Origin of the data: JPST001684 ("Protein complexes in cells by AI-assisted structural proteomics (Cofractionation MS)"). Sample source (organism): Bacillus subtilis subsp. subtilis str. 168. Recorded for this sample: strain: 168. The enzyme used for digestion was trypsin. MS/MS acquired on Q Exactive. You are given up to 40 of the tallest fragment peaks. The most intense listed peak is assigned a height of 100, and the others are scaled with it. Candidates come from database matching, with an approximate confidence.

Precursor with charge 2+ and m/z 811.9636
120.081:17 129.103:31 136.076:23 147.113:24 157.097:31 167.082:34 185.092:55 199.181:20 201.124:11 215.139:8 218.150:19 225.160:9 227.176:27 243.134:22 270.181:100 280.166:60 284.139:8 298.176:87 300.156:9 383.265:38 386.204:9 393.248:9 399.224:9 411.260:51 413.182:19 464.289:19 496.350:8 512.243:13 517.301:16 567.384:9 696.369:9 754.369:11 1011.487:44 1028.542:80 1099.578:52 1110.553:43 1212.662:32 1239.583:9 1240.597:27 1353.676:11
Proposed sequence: PSILLAPWEVIEQK [almost certain, 99%]
Chemical formula: C77H123N17O21; Monoisotopic mass: 1621.9079 Da; Precursor error: +2.9 ppm; Backbone bonds with an ion: 7 of 13; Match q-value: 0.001; Protein's organism: Bacillus subtilis; Order taken from the database: P1-S2, P7-V10, I11-Q13
Fragment matches:
120.081 17 ?
129.103 31 y(1)-H2O
136.076 23 ?
147.113 24 y(1)
157.097 31 a(2)
167.082 34 b(2)-H2O
185.092 55 b(2)
199.181 20 internal IL-CO
201.124 11 internal SI
215.139 8 internal IE-CO
218.150 19 ?
225.160 9 ?
227.176 27 internal IL
243.134 22 internal IE
270.181 100 a(3)
280.166 60 b(3)-H2O
284.139 8 internal PW
298.176 87 b(3)
300.156 9 ?
383.265 38 a(4)
386.204 9 y(3)-H2O
393.248 9 b(4)-H2O
399.224 9 ?
411.260 51 b(4)
413.182 19 internal PWE
464.289 19 ?
496.350 8 ?
512.243 13 ?
517.301 16 y(4)
567.384 9 ?
696.369 9 ?
754.369 11 ?
1011.487 44 ?
1028.542 80 y(8)
1099.578 52 y(9)
1110.553 43 ?
1212.662 32 y(10)
1239.583 9 ?
1240.597 27 ?
1353.676 11 ?